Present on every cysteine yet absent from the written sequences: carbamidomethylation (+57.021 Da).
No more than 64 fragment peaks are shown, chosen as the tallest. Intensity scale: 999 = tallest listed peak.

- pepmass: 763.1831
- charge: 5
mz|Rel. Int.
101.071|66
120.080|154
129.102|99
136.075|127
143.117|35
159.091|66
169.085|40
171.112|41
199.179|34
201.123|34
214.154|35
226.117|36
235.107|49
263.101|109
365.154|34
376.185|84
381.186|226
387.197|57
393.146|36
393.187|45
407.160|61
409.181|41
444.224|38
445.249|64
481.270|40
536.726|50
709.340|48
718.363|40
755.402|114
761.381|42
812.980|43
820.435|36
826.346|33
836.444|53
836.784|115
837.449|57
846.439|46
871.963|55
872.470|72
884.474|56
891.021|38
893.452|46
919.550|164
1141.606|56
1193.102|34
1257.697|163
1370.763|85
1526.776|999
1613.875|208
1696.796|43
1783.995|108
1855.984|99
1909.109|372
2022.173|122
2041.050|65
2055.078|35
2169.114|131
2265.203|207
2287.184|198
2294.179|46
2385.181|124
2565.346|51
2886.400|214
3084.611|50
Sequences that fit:
- EASHAGSWYTASGPQLNAQLEGWLSQVQSTKRPAR | 90%
Monoisotopic mass: 3810.8826 Da | Precursor mass error: -0.9 ppm | Intensity explained: 29% | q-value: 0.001
Marked peaks: 101.07 = imm Q | 136.08 = imm Y | 159.09 = imm W | 387.20 = int(WLS) | 407.16 = b4-H2O | 536.73 = b10-H2O++ | 826.35 = b8 | 836.44 = y22+++ | 836.78 = y22+++ isotope | 871.96 = y15++ | 872.47 = y15++ isotope | 884.47 = y24+++ | 1141.61 = y20++ | 1257.70 = y11 | 1370.76 = y12 | 1613.88 = y14 | 1855.98 = y16 | 2055.08 = y18 | 2169.11 = y19 | 2265.20 = y20-NH3

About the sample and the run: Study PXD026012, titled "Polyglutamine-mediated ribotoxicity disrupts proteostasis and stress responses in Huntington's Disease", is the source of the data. Species listed for the study: Homo sapiens and Mus musculus. Proteolytic enzyme: trypsin. Where isotope peaks gave a fragment's charge, it was converted to its singly charged m/z.